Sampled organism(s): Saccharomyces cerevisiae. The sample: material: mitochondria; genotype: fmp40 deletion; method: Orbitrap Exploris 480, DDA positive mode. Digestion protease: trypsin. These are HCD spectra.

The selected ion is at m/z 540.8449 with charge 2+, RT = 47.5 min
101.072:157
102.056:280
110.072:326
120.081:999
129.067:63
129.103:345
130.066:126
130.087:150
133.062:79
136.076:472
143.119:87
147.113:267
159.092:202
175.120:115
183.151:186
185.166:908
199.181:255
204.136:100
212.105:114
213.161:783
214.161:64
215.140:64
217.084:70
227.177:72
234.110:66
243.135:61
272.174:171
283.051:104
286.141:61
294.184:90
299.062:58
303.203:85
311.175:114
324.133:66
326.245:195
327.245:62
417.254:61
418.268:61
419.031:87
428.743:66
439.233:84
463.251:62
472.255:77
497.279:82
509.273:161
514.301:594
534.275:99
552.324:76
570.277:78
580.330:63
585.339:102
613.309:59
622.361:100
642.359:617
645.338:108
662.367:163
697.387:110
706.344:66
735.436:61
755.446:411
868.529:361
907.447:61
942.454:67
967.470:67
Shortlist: {"LVLLGAPNVGK": "secure, 99%"}
Chemical formula: C50H89N13O13 | Intensity explained: 51% | Bonds covered: 8 of 10 | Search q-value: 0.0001 | Taxon: Saccharomyces cerevisiae | Precursor neutral mass: 1079.675 Da | Order not shown by the fragments: L1-V2, P7-N8
Fragment ions:
185.166 → a(2)
213.161 → b(2)
642.359 → y(7)
514.301 → y(5)
755.446 → y(8)
868.529 → y(9)
129.103 → y(1)-H2O
147.113 → y(1)
199.181 → int(LL-CO)
326.245 → b(3)
101.072 → int(GA-CO)
130.087 → y(1)-NH3
311.175 → int(PNV)
212.105 → int(PN)
585.339 → y(6)
204.136 → y(2)
303.203 → y(3)
497.279 → y(5)-NH3
227.177 → int(LL)
129.067 → int(GA)